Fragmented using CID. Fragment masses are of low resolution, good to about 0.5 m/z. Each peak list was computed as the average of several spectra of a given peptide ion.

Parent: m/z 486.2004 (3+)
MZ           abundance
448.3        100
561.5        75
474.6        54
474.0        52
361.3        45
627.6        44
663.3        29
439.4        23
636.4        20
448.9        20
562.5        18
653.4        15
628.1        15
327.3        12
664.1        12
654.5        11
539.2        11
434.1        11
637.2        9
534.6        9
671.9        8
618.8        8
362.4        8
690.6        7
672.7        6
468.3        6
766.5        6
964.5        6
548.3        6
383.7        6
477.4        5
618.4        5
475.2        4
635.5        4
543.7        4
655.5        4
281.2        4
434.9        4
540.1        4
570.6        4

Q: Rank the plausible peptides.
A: SLC[+57.0215]NSEIC[+57.0215]GC[+57.0215]EK
Chance of being right: 95%

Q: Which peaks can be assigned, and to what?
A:
327.3 → y5^2+
361.3 → b3
362.4 → b3 isotope
383.7 → y6^2+
439.4 → y7-H2O^2+
448.3 → y7^2+
474.0 → b8-H2O^2+
636.4 → y5-NH3
653.4 → y5
766.5 → y6
964.5 → b8

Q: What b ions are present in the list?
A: b3 and b8.